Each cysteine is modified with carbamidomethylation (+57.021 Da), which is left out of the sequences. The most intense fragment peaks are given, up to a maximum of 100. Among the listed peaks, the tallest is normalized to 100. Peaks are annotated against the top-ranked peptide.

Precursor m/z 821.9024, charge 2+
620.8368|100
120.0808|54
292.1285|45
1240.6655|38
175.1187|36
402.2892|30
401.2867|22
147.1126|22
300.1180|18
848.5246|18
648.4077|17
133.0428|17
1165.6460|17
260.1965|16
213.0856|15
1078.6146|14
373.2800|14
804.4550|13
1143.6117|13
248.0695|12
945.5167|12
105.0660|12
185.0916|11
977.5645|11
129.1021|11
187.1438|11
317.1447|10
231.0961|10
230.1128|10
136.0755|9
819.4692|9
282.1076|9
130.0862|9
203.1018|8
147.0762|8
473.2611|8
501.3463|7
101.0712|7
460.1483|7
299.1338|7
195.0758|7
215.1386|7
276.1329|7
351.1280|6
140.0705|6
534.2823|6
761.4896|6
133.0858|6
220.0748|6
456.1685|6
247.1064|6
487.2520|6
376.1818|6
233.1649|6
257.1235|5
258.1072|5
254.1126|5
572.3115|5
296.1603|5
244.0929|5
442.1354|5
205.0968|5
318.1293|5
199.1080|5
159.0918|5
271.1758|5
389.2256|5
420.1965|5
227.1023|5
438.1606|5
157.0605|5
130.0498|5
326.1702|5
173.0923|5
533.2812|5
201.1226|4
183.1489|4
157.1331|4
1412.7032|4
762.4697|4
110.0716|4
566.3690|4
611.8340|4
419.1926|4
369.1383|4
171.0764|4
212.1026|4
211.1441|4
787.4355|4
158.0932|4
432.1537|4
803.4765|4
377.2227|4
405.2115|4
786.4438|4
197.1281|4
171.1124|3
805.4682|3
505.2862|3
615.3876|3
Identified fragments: y1 +K 147.1126, y2 +L 260.1965, y3 +L 373.2800, y5 +FQ 648.4077, y6 +I 761.4896, y7 +S 848.5246, y8 +E 977.5645, y9 +T 1078.6146, y10 +S 1165.6460, y12 +SC 1412.7032, b2 +ET 231.0961, b3 +S 318.1293, y1-H2O 129.1021, y1-NH3 130.0862, b2-H2O 213.0856, b3-H2O 300.1180, b4-H2O 460.1483, a2 203.1018, immonium Q 101.0712, immonium F 120.0808, immonium C(cam) 133.0428
Interpretation: ETSCSTESIFQLLK
Posterior probability: 99%
Theoretical neutral mass: 1641.7920 Da | Error: -1.1 ppm | Share of listed intensity explained: 30% | Cleavages seen: 11 of 13 | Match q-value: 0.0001 | Measured neutral mass: 1641.790 Da | Stretches of unproven order: E1-T2, F10-Q11

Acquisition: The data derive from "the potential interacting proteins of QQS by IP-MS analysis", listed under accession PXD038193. The origin of the sample is Arabidopsis thaliana. Experimental condition: material: anthers; time: flower stage 12-15; genotype: QQS overexpression (35S:QQS-Flag); extract: anti-FLAG immunoprecipitation. Digestion: trypsin. Instrument: LTQ; fragmentation: HCD.